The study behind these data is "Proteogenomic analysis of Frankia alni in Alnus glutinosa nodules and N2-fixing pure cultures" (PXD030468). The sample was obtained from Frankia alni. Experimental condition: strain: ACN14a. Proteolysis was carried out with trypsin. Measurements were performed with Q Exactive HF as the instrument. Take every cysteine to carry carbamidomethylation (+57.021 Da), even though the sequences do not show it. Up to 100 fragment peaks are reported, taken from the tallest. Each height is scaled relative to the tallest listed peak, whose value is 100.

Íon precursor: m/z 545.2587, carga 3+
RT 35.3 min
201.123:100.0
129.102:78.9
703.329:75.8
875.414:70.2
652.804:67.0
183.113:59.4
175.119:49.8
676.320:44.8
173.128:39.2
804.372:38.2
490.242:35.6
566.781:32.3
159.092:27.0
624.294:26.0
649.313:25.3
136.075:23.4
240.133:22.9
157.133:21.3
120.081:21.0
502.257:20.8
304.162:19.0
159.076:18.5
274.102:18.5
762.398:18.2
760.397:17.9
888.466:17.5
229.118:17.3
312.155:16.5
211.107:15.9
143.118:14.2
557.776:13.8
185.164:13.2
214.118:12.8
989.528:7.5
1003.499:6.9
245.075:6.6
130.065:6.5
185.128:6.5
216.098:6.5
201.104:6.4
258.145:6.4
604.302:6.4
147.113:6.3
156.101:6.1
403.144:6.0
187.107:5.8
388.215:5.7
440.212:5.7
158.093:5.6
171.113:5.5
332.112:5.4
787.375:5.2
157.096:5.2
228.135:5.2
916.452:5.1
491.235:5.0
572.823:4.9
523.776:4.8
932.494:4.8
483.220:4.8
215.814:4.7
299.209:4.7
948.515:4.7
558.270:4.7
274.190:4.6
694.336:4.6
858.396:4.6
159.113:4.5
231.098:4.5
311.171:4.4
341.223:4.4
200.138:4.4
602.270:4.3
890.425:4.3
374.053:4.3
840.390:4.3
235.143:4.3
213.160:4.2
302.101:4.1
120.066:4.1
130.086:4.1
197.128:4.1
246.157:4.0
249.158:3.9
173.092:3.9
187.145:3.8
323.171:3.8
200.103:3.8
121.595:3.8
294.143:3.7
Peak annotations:
  175.119 y(1)+ +R
  304.162 y(2)+ +E
  490.242 y(3)+ +W
  676.320 y(4)+ +W
  804.372 y(5)+ +Q
  875.414 y(6)+ +A
  502.257 y(7)++ +K
  566.781 y(8)++ +E
  624.294 y(9)++ +D
  652.804 y(10)++ +G
  703.329 y(11)++ +T
  229.118 b(2)+ +EV
  158.093 y(1)-NH3+
  858.396 y(6)-NH3+
  557.776 y(8)-H2O++
  558.270 y(8)-NH3++
  211.107 b(2)-H2O+
  312.155 b(3)-H2O+
  201.123 a(2)+
  159.076 TG internal
  200.103 AQ internal
  200.138 KA internal
  240.133 EK-H2O internal
  245.075 DE internal
  258.145 EK internal
  274.102 TGD internal
  302.101 GDE internal
  403.144 TGDE internal
  159.092 immonium W
ID: EVTGDEKAQWWER (0.99)
Modified residues: none | Elemental formula: C72H104N20O24 | Precursor error: +0.6 ppm | Intensity explained: 56% | Bonds covered: 11 of 12 | Protein: Nitroreductase (FRAAL1613, Q0RQA8) | Location: 105-117